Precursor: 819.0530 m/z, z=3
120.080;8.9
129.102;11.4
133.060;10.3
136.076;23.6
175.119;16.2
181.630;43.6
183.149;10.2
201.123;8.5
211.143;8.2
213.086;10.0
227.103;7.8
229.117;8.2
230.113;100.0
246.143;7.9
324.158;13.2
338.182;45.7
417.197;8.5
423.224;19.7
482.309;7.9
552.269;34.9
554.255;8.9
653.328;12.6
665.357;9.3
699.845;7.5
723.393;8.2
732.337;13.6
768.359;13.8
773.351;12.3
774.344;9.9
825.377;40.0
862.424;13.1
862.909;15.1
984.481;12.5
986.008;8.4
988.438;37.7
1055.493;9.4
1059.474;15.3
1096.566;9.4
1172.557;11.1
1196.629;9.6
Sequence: TSDLSDLPPEVELAYGDVTDYR, 99%
PTMs: none; Elemental formula: C107H163N25O41; Matched intensity: 49%; Cleavages seen: 12 of 21; Precursor neutral mass: 2454.137 Da
Peak annotations: 338.182 -> y2, 825.377 -> y7, 988.438 -> y8, 552.269 -> internal PPEVE, 136.076 -> imm. Y, 423.224 -> internal DLPP, 175.119 -> y1, 1059.474 -> y9, 768.359 -> y6, 732.337 -> b7, 324.158 -> internal PPE, 862.424 -> y15(2+), 653.328 -> y5, 1172.557 -> y10, 1055.493 -> b10, 554.255 -> y4, 417.197 -> b4

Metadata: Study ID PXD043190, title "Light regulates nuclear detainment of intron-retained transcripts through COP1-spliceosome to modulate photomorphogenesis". Organism(s): Arabidopsis thaliana. The sample: genotype: DCS2 overexpression (YFP tag); treatment: immunoprecipitation bait DCS2 (YFP tag). Proteins were cut into peptides with trypsin. Fragment spectra were generated by HCD and measured on Orbitrap Fusion.